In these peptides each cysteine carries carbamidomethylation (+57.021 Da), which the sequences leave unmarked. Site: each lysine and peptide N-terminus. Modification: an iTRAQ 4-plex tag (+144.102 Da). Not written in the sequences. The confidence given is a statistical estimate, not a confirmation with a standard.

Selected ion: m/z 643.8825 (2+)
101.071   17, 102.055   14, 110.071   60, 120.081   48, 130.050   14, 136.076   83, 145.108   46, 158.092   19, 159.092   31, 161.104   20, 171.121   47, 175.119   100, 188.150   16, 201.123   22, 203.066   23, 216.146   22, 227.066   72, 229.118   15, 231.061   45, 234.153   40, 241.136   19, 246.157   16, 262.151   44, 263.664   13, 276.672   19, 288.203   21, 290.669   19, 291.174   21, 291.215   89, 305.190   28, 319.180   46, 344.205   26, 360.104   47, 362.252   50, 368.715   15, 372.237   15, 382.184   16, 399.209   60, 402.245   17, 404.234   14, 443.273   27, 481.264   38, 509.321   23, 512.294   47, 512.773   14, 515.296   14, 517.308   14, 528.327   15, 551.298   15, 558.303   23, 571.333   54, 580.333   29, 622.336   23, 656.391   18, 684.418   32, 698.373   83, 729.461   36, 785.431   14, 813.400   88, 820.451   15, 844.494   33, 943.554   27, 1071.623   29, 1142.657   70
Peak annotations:
mz,ion
101.071,Q immonium
145.108,tag ion
158.092,y_1-NH3
175.119,y_1
188.150,a_1
216.146,b_1
288.203,y_2
344.205,b_2
443.273,b_3
517.308,y_5
558.303,b_4
729.461,y_7
844.494,y_8
943.554,y_9
1071.623,y_10
Candidates, best first:
1) AQVDVLSAALR (confidence 99%)
Elemental formula: C53[13C]3H99N16[15N]O17 | Monoisotopic mass: 1285.7476 Da | Share of listed intensity explained: 21% | Bonds covered: 7 of 10 | Protein: Serine/threonine-protein phosphatase 4 regulatory subunit 1 (Ppp4r1, Q8K2V1) | Protein positions: 526-536 | Precursor neutral mass: 1285.750 Da

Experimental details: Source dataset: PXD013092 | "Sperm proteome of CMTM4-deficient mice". Sample from Mus musculus. Recorded for this sample: material: sperm; itraq mix: Cmtm4 knockout and wild type. The proteins underwent trypsin digestion. Acquisition instrument: Q Exactive.